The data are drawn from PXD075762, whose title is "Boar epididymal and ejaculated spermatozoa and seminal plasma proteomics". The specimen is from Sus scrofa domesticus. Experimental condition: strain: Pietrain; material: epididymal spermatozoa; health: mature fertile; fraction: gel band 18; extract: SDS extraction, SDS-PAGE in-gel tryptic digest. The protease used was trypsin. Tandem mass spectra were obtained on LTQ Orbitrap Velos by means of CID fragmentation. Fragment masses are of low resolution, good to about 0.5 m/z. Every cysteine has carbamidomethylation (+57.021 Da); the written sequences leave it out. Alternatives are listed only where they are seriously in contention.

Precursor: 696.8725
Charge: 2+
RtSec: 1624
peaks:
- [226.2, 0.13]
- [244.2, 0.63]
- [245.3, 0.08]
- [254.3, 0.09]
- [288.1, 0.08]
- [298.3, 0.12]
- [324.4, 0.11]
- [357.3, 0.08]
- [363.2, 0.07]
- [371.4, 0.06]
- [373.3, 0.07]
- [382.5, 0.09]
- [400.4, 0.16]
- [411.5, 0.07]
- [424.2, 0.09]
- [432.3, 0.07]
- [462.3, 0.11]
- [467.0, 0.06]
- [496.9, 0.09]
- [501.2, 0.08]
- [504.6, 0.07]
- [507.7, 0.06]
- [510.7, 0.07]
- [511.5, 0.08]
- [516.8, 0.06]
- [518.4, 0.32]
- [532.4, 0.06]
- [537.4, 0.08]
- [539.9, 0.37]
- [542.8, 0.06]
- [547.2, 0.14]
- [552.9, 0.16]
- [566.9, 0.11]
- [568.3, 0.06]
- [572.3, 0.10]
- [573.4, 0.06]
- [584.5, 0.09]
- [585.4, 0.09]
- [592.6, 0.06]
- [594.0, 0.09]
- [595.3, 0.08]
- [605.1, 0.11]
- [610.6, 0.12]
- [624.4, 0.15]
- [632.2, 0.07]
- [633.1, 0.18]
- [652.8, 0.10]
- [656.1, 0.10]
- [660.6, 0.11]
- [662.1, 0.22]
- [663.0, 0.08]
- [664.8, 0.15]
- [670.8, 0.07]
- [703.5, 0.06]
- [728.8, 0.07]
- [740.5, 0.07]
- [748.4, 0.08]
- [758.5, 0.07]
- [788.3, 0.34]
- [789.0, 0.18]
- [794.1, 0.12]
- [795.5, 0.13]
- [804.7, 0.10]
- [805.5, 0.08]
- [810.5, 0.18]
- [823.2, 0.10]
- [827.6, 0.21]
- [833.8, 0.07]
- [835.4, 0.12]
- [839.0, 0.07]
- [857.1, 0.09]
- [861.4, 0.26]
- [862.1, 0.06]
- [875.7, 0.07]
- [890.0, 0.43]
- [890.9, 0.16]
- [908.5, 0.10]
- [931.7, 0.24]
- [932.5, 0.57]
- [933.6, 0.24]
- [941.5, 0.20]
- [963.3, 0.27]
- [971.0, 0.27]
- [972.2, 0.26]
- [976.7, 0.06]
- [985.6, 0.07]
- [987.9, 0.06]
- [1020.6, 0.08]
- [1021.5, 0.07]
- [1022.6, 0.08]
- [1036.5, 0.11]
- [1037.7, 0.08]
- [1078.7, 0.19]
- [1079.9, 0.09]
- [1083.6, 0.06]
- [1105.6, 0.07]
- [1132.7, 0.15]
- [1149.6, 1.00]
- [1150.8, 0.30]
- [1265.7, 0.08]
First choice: KWHNENNLLPK
Match confidence: 99%
Next best: nothing close
Modified residues: none; Molecular formula: C63H97N19O17; Monoisotopic mass: 1391.7310 Da; Mass error: -0.4 ppm; Share of listed intensity explained: 30%; Bond coverage: 7 of 10; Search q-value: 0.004
Assigned peaks: 244.2 is y2+, 357.3 is y3+, 584.5 is y5+, 827.6 is y7+, 941.5 is y8+, 1078.7 is y9+, 539.9 is y9++, 633.1 is y10++, 1036.5 is b8+, 1149.6 is b9+, 226.2 is y2-H2O+, 810.5 is y7-NH3+, 298.3 is b2-NH3+, 1132.7 is b9-NH3+, 462.3 is b7++ or y8-H2O++, 1079.9 is y9+ isotope, 1150.8 is b9+ isotope